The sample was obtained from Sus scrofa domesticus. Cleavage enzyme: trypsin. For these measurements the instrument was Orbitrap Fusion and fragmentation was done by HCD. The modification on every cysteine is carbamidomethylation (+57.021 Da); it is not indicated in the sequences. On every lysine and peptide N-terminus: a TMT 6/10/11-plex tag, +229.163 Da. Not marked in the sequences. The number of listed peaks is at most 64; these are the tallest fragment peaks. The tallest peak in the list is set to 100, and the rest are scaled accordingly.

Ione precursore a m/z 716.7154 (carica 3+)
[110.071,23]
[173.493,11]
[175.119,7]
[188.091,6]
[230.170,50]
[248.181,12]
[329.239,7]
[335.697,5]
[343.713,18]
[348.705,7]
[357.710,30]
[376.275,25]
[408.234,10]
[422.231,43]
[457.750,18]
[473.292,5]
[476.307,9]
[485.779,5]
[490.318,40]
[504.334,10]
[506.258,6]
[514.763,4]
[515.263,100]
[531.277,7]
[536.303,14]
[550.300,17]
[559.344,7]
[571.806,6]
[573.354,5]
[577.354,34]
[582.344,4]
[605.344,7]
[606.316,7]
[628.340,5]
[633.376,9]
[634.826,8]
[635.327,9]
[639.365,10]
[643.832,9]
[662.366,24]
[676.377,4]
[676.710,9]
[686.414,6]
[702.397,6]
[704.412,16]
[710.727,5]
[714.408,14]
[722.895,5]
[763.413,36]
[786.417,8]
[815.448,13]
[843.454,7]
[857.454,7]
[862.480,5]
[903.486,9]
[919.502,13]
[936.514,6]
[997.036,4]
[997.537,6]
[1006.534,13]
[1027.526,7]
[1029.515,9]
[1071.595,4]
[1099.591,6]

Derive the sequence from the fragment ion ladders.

At charge 3+, a precursor m/z of 716.7154 gives a neutral mass of 2147.124 Da.

The y-ion series, read from the C-terminus, with a start of 19.018 (water plus a proton):
y1 376.275: +357.257 = K(+229.16)
y2 490.318: +114.043 = N
y3 605.344: +115.026 = D
y4 662.366: +57.022 = G
y5 763.413: +101.047 = T
y6 862.480: +99.067 = V
y7 919.502: +57.022 = G
y8 1006.534: +87.032 = S
From the last y ion up to MH+: 1141.60 = a gap, not read here

The b-ion series, read from the N-terminus, with a start of 1.007 (one proton):
b1 329.239: +328.232 = V with the terminal +229.16
b2 476.307: +147.068 = F
b3 577.354: +101.047 = T
b4 714.408: +137.054 = H
b5 843.454: +129.046 = E
b ion 1029.515: +186.061 = possibly W, or A + D, or E + G (order not shown)

Joining the ladders at b 1029.515 and y 1006.534: 113.09 = L/I

So far the sequence reads VFTHE<gap 186.061>LSGVTGDNK, with masses in place of the unread parts. Leu and Ile weigh the same, so both are written L.

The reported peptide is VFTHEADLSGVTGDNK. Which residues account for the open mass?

186.061 Da is AD, whose residues add up to 186.064.
Whole peptide: calculated 2147.126 Da, measured 2147.124.

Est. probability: 0.99
Marked peaks: 110.071 [immonium H], 230.170 [intact tag], 329.239 [b1], 348.705 [b4-H2O++], 357.710 [b4++], 376.275 [y1], 422.231 [b5++], 457.750 [b6++], 473.292 [y2-NH3], 476.307 [b2], 490.318 [y2], 506.258 [b7-H2O++], 515.263 [b7++], 559.344 [b3-H2O], 571.806 [b8++], 577.354 [b3], 605.344 [y3], 606.316 [b9-H2O++], 634.826 [b10-H2O++], 635.327 [b10-H2O++ isotope], 643.832 [b10++], 662.366 [y4], 686.414 [a4], 714.408 [b4], 763.413 [y5], 843.454 [b5], 862.480 [y6], 919.502 [y7], 1006.534 [y8], 1029.515 [b7]